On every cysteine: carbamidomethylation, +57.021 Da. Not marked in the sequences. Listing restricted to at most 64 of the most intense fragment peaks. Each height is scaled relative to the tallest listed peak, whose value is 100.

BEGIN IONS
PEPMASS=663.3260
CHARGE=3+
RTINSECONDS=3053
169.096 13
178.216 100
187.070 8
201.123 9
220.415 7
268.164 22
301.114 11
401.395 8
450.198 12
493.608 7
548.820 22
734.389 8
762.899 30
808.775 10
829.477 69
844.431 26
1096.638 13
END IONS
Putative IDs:
1. GGGEYGETWHK[GG]GGILANK	low
2. GGGEYGETWHKGGILANK[GG]	very low
Fragment matches for the leading candidate: 301.114 b4, 734.389 y12^2, 762.899 y13^2, 844.431 y14^2

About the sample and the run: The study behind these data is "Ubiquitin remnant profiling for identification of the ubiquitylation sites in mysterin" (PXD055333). Origin (species): Homo sapiens. The protein sample was treated with trypsin for digestion. Measured on Orbitrap Fusion Lumos (HCD).